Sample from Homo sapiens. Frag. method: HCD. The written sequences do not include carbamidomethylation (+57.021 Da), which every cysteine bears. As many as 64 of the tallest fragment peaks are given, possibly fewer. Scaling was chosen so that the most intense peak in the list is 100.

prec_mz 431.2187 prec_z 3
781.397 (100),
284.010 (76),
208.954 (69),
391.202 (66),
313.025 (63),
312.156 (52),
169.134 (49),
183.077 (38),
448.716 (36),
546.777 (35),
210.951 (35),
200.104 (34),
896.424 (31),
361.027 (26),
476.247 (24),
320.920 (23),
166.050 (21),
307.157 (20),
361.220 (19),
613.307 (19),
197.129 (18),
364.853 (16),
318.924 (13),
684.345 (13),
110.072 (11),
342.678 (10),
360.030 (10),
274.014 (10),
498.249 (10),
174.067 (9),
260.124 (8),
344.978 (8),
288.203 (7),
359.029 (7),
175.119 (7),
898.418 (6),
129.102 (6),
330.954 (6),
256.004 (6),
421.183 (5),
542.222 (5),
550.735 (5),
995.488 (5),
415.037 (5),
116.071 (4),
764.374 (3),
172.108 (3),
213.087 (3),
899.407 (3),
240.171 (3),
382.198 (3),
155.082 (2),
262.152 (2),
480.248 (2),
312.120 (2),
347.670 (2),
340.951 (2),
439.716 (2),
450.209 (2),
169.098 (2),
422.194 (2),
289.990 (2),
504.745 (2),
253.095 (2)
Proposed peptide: AQPVDPAHN[Deamidated]VSR (prob. 0.99)
Modifications: deamidation on N9 | Monoisotopic mass: 1290.6317 Da | Matched intensity: 59% | Protein match: Angiopoietin-related protein 4 (ANGPTL4, Q9BY76) | Protein positions: 169-180 | Taxon: Homo sapiens | Neutral mass: 1290.634 Da
Fragment ions:
781.397 (100) (y7),
284.010 (76) (?),
208.954 (69) (?),
391.202 (66) (y7++),
313.025 (63) (?),
312.156 (52) (int(PVD)),
169.134 (49) (int(PV-CO)),
183.077 (38) (b2-NH3),
448.716 (36) (y8++),
546.777 (35) (y10++),
210.951 (35) (?),
200.104 (34) (b2),
896.424 (31) (y8),
361.027 (26) (?),
476.247 (24) (y4),
320.920 (23) (?),
166.050 (21) (?),
307.157 (20) (y5++),
361.220 (19) (y3),
613.307 (19) (y5),
197.129 (18) (int(PV)),
364.853 (16) (y10+++),
318.924 (13) (?),
684.345 (13) (y6),
110.072 (11) (immonium H),
342.678 (10) (y6++),
360.030 (10) (?),
274.014 (10) (?),
498.249 (10) (y9++),
174.067 (9) (?),
260.124 (8) (?),
344.978 (8) (?),
288.203 (7) (?),
359.029 (7) (?),
175.119 (7) (y1),
898.418 (6) (?),
129.102 (6) (?),
330.954 (6) (?),
256.004 (6) (?),
421.183 (5) (int(DPAH)),
542.222 (5) (?),
550.735 (5) (?),
995.488 (5) (y9),
415.037 (5) (?),
116.071 (4) (?),
764.374 (3) (y7-NH3),
172.108 (3) (a2),
213.087 (3) (int(DP)),
899.407 (3) (?),
240.171 (3) (?),
382.198 (3) (y7-H2O++),
155.082 (2) (?),
262.152 (2) (y2),
480.248 (2) (int(PVDPA)),
312.120 (2) (?),
347.670 (2) (?),
340.951 (2) (?),
439.716 (2) (?),
450.209 (2) (?),
169.098 (2) (int(PA)),
422.194 (2) (?),
289.990 (2) (?),
504.745 (2) (?),
253.095 (2) (int(HN[Deamidated]))